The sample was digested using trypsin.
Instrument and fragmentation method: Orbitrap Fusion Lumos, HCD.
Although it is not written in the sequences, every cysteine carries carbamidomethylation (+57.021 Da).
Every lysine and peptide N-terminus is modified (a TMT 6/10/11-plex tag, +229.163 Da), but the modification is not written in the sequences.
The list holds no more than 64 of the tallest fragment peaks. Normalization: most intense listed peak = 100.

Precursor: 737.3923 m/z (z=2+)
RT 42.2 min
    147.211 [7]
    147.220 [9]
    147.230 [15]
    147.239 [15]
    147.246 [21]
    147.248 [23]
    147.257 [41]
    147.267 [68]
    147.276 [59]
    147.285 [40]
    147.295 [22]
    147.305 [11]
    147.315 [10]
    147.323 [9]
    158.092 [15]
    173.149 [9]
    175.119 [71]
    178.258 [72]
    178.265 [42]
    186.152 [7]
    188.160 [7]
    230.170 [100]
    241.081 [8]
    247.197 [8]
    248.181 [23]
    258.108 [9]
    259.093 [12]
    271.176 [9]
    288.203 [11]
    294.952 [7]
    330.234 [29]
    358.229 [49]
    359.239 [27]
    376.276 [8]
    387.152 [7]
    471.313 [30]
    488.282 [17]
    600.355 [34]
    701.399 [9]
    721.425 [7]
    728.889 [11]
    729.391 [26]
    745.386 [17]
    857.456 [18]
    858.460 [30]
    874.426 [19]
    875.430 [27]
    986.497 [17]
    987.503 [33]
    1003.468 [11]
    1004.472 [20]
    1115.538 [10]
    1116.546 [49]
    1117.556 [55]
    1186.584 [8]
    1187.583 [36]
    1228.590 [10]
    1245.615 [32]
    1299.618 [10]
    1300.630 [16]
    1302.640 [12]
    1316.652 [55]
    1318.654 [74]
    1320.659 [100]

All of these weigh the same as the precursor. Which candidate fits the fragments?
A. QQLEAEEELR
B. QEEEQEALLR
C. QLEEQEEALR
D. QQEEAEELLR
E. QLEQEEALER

Option C. Number of matched b and y ions: 5 for A, 7 for B, 16 for C, 5 for D and 10 for E.

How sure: high
Fragment assignments:
  158.092 y1-NH3
  175.119 y1
  230.170 intact tag
  271.176 y2-NH3
  288.203 y2
  330.234 a1
  358.229 b1
  359.239 y3
  387.152 int. EEQ
  471.313 b2
  488.282 y4
  600.355 b3
  701.399 a4
  729.391 b4
  745.386 y6
  857.456 b5
  874.426 y7
  986.497 b6
  1003.468 y8
  1115.538 b7
  1116.546 y9
  1117.556 y9 M+1
  1186.584 b8